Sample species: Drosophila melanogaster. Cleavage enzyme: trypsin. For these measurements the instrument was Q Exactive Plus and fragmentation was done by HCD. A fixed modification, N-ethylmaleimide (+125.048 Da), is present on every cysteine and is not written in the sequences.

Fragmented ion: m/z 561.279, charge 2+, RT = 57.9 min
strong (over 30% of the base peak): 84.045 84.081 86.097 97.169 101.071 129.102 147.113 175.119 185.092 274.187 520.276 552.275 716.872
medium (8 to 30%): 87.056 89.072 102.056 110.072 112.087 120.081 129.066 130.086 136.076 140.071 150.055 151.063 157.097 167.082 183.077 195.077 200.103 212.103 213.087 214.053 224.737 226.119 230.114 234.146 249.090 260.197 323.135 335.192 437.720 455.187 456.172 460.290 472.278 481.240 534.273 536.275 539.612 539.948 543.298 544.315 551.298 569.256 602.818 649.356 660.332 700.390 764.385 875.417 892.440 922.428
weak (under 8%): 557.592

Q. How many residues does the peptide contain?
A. Length: 9 residues.

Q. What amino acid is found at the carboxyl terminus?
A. That is lysine (K).

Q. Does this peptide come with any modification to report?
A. Yes, it bears oxidation on M6.

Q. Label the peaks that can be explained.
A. 147.113 -> y1 +K, 260.197 -> y2 +L, 536.275 -> y4 +M[Oxidation]E, 649.356 -> y5 +I, 764.385 -> y6 +D, 892.440 -> y7 +Q, 230.114 -> b2 +QT, 129.102 -> y1-H2O, 130.086 -> y1-NH3, 472.278 -> y4-CH4SO, 700.390 -> y6-CH4SO, 875.417 -> y7-NH3, 437.720 -> y7-H2O++, 212.103 -> b2-H2O, 213.087 -> b2-NH3, 455.187 -> b4-H2O, 456.172 -> b4-NH3, 569.256 -> b5-NH3, 101.071 -> a1, 552.275 -> precursor-H2O++, 84.045 -> immonium E-H2O, 84.081 -> immonium K-NH3, 86.097 -> immonium L/I, 102.056 -> immonium E

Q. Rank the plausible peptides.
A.
1. QTQDIM[Oxidation]ELK (0.99)

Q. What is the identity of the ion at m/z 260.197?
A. For m/z 260.197, the assignment is y2: the last 2 residues (LK), charge 1+.

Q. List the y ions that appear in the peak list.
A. y1, y2, y4, y5, y6 and y7.